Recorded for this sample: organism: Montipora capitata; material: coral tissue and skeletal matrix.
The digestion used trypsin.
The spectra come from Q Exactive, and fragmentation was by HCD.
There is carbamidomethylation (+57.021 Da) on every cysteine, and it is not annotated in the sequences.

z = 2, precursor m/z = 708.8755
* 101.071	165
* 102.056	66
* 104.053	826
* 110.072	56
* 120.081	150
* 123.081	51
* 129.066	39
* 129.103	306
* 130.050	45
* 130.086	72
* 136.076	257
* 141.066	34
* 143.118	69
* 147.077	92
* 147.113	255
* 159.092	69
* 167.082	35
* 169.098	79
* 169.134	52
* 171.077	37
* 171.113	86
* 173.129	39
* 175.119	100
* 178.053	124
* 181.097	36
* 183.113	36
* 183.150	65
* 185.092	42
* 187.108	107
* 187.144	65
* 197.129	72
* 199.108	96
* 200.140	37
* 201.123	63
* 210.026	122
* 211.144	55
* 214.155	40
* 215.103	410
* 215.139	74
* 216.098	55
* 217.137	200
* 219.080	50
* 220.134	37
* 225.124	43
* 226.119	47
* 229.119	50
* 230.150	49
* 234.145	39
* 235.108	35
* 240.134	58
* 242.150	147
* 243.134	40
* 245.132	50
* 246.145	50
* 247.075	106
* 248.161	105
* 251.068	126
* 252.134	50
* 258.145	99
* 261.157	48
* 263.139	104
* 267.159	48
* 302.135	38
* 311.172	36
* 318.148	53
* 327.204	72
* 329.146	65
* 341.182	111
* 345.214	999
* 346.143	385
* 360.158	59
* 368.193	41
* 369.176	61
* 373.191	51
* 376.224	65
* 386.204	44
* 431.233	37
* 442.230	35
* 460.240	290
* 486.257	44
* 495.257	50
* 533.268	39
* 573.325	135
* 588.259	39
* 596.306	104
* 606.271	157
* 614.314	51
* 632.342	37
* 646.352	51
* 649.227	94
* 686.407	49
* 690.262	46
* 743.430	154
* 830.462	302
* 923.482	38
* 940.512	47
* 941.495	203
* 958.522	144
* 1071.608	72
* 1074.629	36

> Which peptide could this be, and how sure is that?
1. VDMIQSGIIDPTK	0.99

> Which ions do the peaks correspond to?
  345.214 y3
  104.053 Imm-M
  215.103 b2
  346.143 b3
  129.103 y1-H2O
  830.462 y8
  460.240 y4
  147.113 y1
  941.495 y9-NH3
  217.137 internal-MI-CO
  101.071 Imm-Q
  743.430 y7
  242.150 internal-IQ
  958.522 y9
  573.325 y5
  187.108 a2
  247.075 internal-DM
  248.161 y2
  258.145 internal-SGI
  199.108 internal-PT
  171.113 internal-GI
  130.086 y1-NH3
  327.204 y3-H2O
  1071.608 y10
  143.118 internal-GI-CO
  201.123 internal-ID-CO
  360.158 internal-DMI
  240.134 internal-SGI-H2O
  216.098 internal-QS
  318.148 a3
  373.191 internal-MIQ
  229.119 internal-ID
  245.132 internal-MI
  219.080 internal-DM-CO
  230.150 y2-H2O
  686.407 y6
  940.512 y9-H2O
  386.204 internal-IQSG
  214.155 internal-IQ-CO
  181.097 internal-PT-H2O
  442.230 y4-H2O

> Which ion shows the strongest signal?
For m/z 345.214, the assignment is y3: the last 3 residues (PTK), charge 1+.